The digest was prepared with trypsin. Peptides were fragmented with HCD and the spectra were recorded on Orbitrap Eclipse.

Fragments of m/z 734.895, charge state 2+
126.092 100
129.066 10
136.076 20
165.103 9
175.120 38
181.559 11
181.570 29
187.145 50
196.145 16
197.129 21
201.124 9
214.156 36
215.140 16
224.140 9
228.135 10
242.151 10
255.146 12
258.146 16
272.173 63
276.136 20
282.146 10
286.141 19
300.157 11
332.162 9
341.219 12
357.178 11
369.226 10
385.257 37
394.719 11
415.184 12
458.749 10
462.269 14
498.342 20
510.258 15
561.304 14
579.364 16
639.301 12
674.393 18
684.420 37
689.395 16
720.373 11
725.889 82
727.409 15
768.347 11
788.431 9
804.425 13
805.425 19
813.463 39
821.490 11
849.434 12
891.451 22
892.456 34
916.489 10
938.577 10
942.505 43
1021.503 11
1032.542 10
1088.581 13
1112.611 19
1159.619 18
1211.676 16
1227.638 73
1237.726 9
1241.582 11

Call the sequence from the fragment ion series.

The precursor's neutral mass is 1467.775 Da, given m/z 734.895 and charge 2+.

We read the y series from the C-terminus, starting from water plus a proton (19.018):
y1 175.120: +156.102 = R
y2 272.173: +97.053 = P
y3 385.257: +113.084 = L/I
y4 498.342: +113.085 = L/I
y5 684.420: +186.078 = W
y6 813.463: +129.043 = E
y7 942.505: +129.042 = E
y? 1112.611: +170.106 = perhaps A + V, or G + L/I (order unknown)
y? 1227.638: +115.027 = D
The gap from the last y ion to the whole peptide (MH+) is 241.14, which corresponds to perhaps L/I + Q (order unknown)

b series, reading in from the N-terminus, initial value a proton (1.007):
b2 242.151: +241.144 = perhaps L/I + Q (order unknown)
b3 357.178: +115.027 = D

Combined: [241.144]D[170.106]EEWLLPR. These steps give only the mass of each gap. I and L are not distinguished.

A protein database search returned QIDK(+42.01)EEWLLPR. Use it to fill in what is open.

- QI: calculated 241.143, observed 241.144
- K(+42.01): calculated 170.106, observed 170.106
Total: 1467.772 Da calculated, 1467.775 Da from the precursor.

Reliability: high
Peak annotations: 126.092 -> K(ac)-17 immonium, 175.120 -> y1, 214.156 -> a2, 224.140 -> b2-18, 242.151 -> b2, 255.146 -> y2-17, 258.146 -> internal-DK(+42.01)-28, 272.173 -> y2, 282.146 -> internal-K(+42.01)E-18, 286.141 -> internal-DK(+42.01), 300.157 -> internal-K(+42.01)E, 357.178 -> b3, 385.257 -> y3, 415.184 -> internal-DK(+42.01)E, 498.342 -> y4, 510.258 -> b4-17, 639.301 -> b5-17, 684.420 -> y5, 725.889 -> precursor-18^2, 768.347 -> b6-17, 813.463 -> y6, 942.505 -> y7, 1112.611 -> y8, 1227.638 -> y9